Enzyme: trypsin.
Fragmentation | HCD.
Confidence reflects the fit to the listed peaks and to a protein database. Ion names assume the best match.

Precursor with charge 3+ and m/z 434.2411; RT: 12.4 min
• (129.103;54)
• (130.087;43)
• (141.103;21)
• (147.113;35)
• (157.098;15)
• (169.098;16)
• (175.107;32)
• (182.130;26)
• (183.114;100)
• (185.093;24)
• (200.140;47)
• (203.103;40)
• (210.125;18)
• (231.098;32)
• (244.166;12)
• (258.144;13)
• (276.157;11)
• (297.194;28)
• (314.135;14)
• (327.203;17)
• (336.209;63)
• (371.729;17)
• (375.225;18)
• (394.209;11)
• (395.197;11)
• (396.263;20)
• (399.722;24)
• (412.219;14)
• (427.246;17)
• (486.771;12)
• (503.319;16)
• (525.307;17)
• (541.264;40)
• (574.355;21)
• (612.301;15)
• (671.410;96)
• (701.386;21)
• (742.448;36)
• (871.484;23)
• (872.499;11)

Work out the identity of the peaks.
147.11 y1 +K, 276.16 y2 +E, 375.23 y3 +V, 503.32 y4 +K, 574.36 y5 +A, 671.41 y6 +P, 336.21 y6++, 742.45 y7 +A, 371.73 y7++, 871.48 y8 +E, 486.77 y9++ +T, 129.10 y1-H2O, 130.09 y1-NH3, 258.14 y2-H2O, 327.20 y6-H2O++, 427.25 y8-H2O++, 210.13 b2-H2O, 412.22 b4-H2O, 541.26 b5-H2O, 612.30 b6-H2O, 200.14 a2, 141.10 internal AP-CO, 169.10 internal AP, 175.11 internal TT-CO, 185.09 internal TT-H2O, 203.10 internal TT, 231.10 internal TE, 297.19 internal PAK, 396.26 internal PAKV, 525.31 internal PAKVE

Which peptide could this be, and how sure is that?
QVTTEAPAKVEK [firm]

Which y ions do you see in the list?
y1, y2, y3, y4, y5, y6, y7, y8 and y9.

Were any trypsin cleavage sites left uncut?
The count is 1, after K9.

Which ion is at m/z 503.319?
The ion y4 accounts for m/z 503.319: the last 4 residues (KVEK), charge 1+.

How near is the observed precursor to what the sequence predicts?
m/z (calc) = 434.2418; error = -1.5 ppm.